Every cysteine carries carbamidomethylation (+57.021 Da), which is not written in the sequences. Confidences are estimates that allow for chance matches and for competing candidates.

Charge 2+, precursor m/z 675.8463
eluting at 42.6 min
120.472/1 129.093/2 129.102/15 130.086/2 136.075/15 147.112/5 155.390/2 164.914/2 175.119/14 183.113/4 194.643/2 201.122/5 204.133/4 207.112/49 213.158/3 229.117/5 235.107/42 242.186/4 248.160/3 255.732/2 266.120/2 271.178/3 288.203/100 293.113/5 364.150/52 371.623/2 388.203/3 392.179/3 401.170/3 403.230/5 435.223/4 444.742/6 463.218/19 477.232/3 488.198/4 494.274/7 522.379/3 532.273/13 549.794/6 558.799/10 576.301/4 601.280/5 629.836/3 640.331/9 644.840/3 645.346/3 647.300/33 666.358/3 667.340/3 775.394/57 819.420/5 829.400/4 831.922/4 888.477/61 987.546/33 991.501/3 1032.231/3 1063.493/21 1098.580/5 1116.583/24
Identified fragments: 175.119 (y1 +R), 288.203 (y2 +L), 403.230 (y3 +D), 532.273 (y4 +E), 647.300 (y5 +D), 775.394 (y6 +K), 388.203 (y6^2+), 888.477 (y7 +L), 444.742 (y7^2+), 987.546 (y8 +V), 494.274 (y8^2+), 1116.583 (y9 +E), 558.799 (y9^2+), 640.331 (y10^2+ +Y), 235.107 (b2 +AY), 364.150 (b3 +E), 463.218 (b4 +V), 576.301 (b5 +L), 819.420 (b7 +KD), 1063.493 (b9 +ED), 271.178 (y2-17), 1098.580 (y9-18), 549.794 (y9-18^2+), 207.112 (a2), 435.223 (a4), 667.340 (precursor-17^2+), 201.122 (int EV-28), 213.158 (int VL), 229.117 (int EV), 242.186 (int LK), 293.113 (int YE), 392.179 (int YEV), 488.198 (int KDED), 136.075 (Y immonium)
Sequences that fit:
  AYEVLKDEDLR 99%
Formula: C59H95N15O21; Precursor error: -3.4 ppm; Bond coverage: 10 of 10; Measured neutral mass: 1349.678 Da

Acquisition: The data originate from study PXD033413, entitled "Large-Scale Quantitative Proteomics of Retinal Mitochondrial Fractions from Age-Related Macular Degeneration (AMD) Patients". The sample was taken from Homo sapiens. Sample conditions: material: retinal pigment epithelium, organelle-enriched fraction; clinical group: no AMD (Minnesota Grading System stage 1). Digested with trypsin. For these measurements the instrument was Orbitrap Fusion Lumos.